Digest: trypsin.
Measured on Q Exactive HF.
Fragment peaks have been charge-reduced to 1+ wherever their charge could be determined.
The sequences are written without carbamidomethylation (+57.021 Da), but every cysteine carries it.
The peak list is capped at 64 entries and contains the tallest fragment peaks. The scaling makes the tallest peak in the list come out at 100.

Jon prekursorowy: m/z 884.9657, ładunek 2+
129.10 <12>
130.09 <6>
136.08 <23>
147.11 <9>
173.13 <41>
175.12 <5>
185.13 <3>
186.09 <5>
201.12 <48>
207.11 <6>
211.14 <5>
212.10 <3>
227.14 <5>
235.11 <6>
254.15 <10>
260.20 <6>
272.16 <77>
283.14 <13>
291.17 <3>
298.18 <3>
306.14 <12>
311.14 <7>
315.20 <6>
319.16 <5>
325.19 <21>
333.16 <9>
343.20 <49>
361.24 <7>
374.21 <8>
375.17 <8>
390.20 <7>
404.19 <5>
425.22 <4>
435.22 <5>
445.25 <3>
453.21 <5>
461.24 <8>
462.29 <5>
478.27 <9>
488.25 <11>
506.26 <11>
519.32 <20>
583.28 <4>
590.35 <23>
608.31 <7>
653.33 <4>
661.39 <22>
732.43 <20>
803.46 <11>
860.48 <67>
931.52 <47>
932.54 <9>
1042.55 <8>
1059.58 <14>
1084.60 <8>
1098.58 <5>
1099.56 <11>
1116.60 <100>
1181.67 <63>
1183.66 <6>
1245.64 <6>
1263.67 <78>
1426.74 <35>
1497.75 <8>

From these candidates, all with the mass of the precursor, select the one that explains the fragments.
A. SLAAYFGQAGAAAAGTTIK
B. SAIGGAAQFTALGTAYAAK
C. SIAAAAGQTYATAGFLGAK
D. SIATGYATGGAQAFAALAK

It's A: SLAAYFGQAGAAAAGTTIK. How many b and y ions match? 20 for A, 3 for B, 7 for C and 4 for D.

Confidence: confident, 99%
Matched peaks: [(1116.60, "y13"), (1263.67, "y14"), (272.16, "b3"), (860.48, "y10"), (343.20, "b4"), (201.12, "b2"), (931.52, "y11"), (173.13, "a2"), (1426.74, "y15"), (136.08, "imm(Y)"), (590.35, "y6"), (661.39, "y7"), (325.19, "b4-H2O"), (732.43, "y8"), (519.32, "y5"), (1059.58, "y12"), (283.14, "internal-YF-CO"), (129.10, "y1-H2O"), (306.14, "internal-AAY"), (488.25, "b5-H2O"), (803.46, "y9"), (506.26, "b5"), (1099.56, "y13-NH3"), (254.15, "b3-H2O"), (478.27, "a5"), (147.11, "y1"), (333.16, "internal-FGQ"), (1042.55, "y12-NH3"), (361.24, "y3"), (311.14, "internal-YF"), (130.09, "y1-NH3"), (260.20, "y2"), (235.11, "internal-AY"), (315.20, "a4"), (1245.64, "y14-H2O"), (207.11, "internal-AY-CO"), (462.29, "y4"), (186.09, "internal-GQ"), (404.19, "internal-FGQA"), (1098.58, "y13-H2O"), (653.33, "b6"), (185.13, "internal-LA")]